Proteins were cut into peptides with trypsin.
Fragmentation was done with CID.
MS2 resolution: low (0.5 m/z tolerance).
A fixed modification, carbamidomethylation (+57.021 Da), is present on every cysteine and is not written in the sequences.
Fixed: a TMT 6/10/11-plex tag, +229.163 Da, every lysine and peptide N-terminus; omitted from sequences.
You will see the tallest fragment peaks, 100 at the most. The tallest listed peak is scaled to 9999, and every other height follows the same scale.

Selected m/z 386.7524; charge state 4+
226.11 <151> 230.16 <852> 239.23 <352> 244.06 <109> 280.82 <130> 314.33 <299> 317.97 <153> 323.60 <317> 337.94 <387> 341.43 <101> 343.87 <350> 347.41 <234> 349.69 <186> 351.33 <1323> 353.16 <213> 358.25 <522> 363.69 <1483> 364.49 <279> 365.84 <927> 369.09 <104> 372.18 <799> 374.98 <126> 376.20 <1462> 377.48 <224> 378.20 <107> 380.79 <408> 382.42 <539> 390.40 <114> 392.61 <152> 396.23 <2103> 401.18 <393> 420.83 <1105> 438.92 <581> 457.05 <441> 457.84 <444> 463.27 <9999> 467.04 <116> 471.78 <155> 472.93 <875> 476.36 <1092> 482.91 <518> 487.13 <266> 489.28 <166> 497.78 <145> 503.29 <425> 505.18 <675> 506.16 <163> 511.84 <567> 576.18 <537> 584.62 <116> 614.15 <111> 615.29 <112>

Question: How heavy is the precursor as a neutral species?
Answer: Subtract 1.00728 from the m/z and multiply the result by 4: 1542.980 Da.

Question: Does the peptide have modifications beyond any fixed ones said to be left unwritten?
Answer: None.

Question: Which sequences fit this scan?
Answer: RKPQAEK (prob. 0.90)

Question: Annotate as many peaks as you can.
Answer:
y1	376.20
b3 2+	420.83
y2	505.18
y5 2+	401.18
y2 M+1	506.16

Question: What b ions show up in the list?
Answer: b3.

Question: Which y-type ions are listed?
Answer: y1, y2 and y5.

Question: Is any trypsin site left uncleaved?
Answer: 1 found, after R1.

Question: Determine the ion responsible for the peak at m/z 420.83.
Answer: The signal at m/z 420.83 corresponds to b3 2+, namely the first 3 residues (RKP), charge 2+.